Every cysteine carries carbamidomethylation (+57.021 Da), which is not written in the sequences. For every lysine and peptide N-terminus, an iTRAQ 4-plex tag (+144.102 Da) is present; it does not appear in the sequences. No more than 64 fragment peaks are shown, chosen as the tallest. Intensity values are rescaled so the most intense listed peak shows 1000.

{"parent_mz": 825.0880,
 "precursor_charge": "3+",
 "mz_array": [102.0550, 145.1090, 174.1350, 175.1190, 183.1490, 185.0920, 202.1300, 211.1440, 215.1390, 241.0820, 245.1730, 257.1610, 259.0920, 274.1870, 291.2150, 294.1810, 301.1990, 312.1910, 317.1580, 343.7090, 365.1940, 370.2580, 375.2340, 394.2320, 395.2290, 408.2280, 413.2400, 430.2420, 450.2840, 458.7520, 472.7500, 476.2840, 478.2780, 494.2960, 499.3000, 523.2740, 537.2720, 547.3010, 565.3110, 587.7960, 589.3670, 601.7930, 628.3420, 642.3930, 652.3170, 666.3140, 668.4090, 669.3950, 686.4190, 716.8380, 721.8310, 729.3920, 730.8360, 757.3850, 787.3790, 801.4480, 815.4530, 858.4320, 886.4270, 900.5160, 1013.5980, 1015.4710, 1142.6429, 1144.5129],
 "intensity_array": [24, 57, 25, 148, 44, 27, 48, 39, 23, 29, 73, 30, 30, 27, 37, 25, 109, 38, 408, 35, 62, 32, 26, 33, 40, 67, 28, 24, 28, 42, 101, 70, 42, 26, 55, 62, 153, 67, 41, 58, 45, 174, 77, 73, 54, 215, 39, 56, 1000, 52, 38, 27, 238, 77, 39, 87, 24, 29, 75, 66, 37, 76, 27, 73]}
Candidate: GDPKEEEEEELVDPLTTVR
Reliability: confident
Competing matches: none close
Formula: C100[13C]6H173N25[15N]2O40 | Calculated monoisotopic mass: 2472.2475 Da | Share of listed intensity explained: 56% | Cleavages seen: 16 of 18 | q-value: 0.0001 | Organism: Mus musculus | Precursor neutral mass: 2472.242 Da | Termini: one end was not made by the enzyme | Residues whose order the peaks leave open: P3-K4, D13-P14
Peak identities: 102.0550 (immonium E), 145.1090 (tag ion), 174.1350 (a(1)), 175.1190 (y(1)), 183.1490 (int PL-CO), 202.1300 (b(1)), 211.1440 (int PL), 215.1390 (int LT), 241.0820 (int EE-H2O), 257.1610 (y(2)-NH3), 259.0920 (int EE), 274.1870 (y(2)), 294.1810 (int PLT-H2O), 312.1910 (int PLT), 317.1580 (b(2)), 343.7090 (b(4)++), 370.2580 (int PK), 375.2340 (y(3)), 408.2280 (b(5)++), 413.2400 (int PLTT), 472.7500 (b(6)++), 476.2840 (y(4)), 499.3000 (int PKE), 537.2720 (b(7)++), 589.3670 (y(5)), 601.7930 (b(8)++), 628.3420 (int PKEE), 666.3140 (b(9)++), 669.3950 (y(6)-NH3), 721.8310 (b(10)-H2O++), 730.8360 (b(10)++), 757.3850 (int PKEEE), 787.3790 (b(11)++), 801.4480 (y(7)), 815.4530 (b(5)), 886.4270 (int PKEEEE), 900.5160 (y(8)), 1013.5980 (y(9)), 1142.6429 (y(10))

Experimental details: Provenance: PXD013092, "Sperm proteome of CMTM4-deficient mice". Sample: Mus musculus. Conditions of this sample: material: sperm; itraq mix: Cmtm4 knockout and wild type. Proteolytic enzyme: trypsin. The mass spectrometer used for acquisition was Q Exactive.